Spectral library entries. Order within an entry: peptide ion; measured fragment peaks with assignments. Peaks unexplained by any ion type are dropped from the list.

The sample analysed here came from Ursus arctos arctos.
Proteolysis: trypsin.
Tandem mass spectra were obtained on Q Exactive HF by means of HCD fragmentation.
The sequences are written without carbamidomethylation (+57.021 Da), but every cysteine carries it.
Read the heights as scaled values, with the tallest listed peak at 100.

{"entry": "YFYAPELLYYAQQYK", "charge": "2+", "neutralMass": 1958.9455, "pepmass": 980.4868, "ms2": [[136.076,62,"imm. Y"],[147.113,6,"y1"],[199.108,8,"internal PE-CO"],[207.113,6,"internal YA-CO"],[227.103,24,"internal PE"],[235.108,9,"internal YA"],[283.144,83,"a2"],[310.175,5,"y2"],[311.139,100,"b2"],[340.187,25,"internal PEL"],[382.176,8,"internal FYA"],[421.209,6,"y3-NH3"],[438.232,6,"y3"],[453.272,8,"internal PELL"],[474.202,34,"b3"],[549.268,9,"y4-NH3"],[566.297,11,"y4"],[616.336,11,"internal PELLY"],[637.333,24,"y5"],[779.400,7,"internal PELLYY"],[800.395,33,"y6"],[963.457,39,"y7"],[1076.542,23,"y8"],[1189.628,15,"y9"],[1318.663,8,"y10"],[1415.722,69,"y11"],[1486.767,11,"y12"],[1649.824,8,"y13"]]}
ID confidence: 90%